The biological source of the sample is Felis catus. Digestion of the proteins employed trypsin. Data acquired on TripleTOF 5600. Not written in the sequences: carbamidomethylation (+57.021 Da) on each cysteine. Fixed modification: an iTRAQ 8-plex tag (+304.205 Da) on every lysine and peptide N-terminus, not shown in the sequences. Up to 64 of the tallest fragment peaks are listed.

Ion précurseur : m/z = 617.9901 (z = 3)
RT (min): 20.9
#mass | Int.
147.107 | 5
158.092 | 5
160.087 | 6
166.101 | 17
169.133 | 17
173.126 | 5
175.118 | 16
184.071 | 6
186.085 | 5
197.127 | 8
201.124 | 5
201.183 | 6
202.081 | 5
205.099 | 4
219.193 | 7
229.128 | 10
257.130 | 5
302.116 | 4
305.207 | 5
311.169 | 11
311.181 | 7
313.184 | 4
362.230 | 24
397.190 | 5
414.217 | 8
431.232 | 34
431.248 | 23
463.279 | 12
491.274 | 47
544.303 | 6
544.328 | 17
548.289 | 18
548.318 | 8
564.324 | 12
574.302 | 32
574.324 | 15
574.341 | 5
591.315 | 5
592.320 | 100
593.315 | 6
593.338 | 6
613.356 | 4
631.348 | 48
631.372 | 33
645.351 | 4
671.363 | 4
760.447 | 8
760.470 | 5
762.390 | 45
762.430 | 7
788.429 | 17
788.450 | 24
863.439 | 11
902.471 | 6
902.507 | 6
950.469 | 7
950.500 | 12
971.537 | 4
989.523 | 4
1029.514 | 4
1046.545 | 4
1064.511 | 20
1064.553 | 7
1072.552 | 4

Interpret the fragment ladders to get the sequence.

The precursor ion (m/z 617.9901, charge 3+) has a neutral mass of 1850.948 Da.

y fragments, read from the C-terminus, starting with one water and one proton (19.018):
y1 175.118: +156.100 = R
y? 431.232: +256.114 = tentatively Q + Q
y? 544.328: +113.096 = L/I
y? 631.348: +87.020 = S
y? 762.390: +131.042 = M
y? 863.439: +101.049 = T
y? 950.469: +87.030 = S
y? 1064.511: +114.042 = N
From the final y ion to the whole peptide (MH+): 787.44 = a gap, not read here

Reading the b ions from the N-terminus, with a proton (1.007) as the start:
b1 362.230: +361.223 = G with the terminal +304.21
b2 491.274: +129.044 = E
b3 592.320: +101.046 = T
b5 788.450: +196.130 = a gap consistent with P + V
b7 989.523: +201.073 = a gap consistent with N + S

Partial sequence: GET[196.130 Da]NSTMSL[256.114 Da]R. Leu and Ile weigh the same, so both are written L.

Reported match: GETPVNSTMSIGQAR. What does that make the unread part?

Gap 196.130 -> PV (196.121)
Gap 256.114 -> GQA (256.117)
Whole peptide: calculated 1850.946 Da, measured 1850.948.

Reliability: very strong, 99%
Annotation: b3 (592.32); y6 (631.35); b2 (491.27); y7 (762.39); y4 (431.23); b1 (362.23); b5 (788.45); y10 (1064.51); y5 (544.33); internal PV-CO (169.13); y1 (175.12); b3-H2O (574.32); a3 (564.32); a2 (463.28); internal PVN (311.17); y8 (863.44); y2-NH3 (229.13); a5 (760.45); internal PV (197.13); y4-NH3 (414.22); y9 (950.47); internal NS-H2O (184.07); b6 (902.47); internal GQ (186.09); internal SI-CO (173.13); internal SI (201.12); y1-NH3 (158.09); internal NS (202.08); b4-H2O (671.36); b8-H2O (1072.55); b7 (989.52)